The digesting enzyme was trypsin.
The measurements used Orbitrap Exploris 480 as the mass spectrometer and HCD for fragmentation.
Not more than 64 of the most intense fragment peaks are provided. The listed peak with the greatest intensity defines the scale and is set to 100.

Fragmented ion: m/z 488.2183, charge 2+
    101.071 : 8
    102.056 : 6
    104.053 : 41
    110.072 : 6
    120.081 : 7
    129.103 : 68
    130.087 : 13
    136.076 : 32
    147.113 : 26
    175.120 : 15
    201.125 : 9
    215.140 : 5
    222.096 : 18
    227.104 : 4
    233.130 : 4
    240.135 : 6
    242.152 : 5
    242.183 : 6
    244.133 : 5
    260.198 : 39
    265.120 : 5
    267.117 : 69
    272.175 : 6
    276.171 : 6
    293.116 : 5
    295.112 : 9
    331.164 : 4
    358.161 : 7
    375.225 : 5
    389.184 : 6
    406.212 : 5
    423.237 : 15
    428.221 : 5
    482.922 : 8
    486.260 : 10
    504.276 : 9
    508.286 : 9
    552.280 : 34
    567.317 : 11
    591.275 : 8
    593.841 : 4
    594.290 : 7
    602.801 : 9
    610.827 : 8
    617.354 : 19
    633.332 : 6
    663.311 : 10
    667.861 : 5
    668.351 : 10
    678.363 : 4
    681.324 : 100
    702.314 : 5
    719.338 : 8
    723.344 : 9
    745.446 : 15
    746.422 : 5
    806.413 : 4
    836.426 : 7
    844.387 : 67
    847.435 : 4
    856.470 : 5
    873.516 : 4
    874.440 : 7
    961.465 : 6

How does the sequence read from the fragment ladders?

The precursor is at m/z 488.2183, its charge is 2+, and its neutral mass is 974.422 Da.

Stepping through the y ions from the C-terminus, beginning from water plus a proton (19.018):
y1 175.120: +156.102 = R
y2 276.171: +101.051 = T
y3 423.237: +147.066 = F
y4 552.280: +129.043 = E
y5 681.324: +129.044 = E
y6 844.387: +163.063 = Y
Last y -> MH+ (whole peptide): 131.04 = M

Calculated mass 974.417 Da; matched peptide MYEEFTR.

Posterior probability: 99%
Annotation: 102.06 [immonium E], 104.05 [immonium M], 120.08 [immonium F], 136.08 [immonium Y], 175.12 [y1], 265.12 [YE-28 internal], 267.12 [a2], 276.17 [y2], 293.12 [YE internal], 295.11 [b2], 406.21 [y3-17], 423.24 [y3], 552.28 [y4], 663.31 [y5-18], 681.32 [y5], 844.39 [y6]
Probable co-eluting peptide: KDSPYQKLEDLK (3+, m/z 488.60): 147.11 [y1], 260.20 [y2], 331.16 [b3], 375.23 [y3], 617.35 [y5], 719.34 [b6], 745.45 [y6], 847.44 [b7]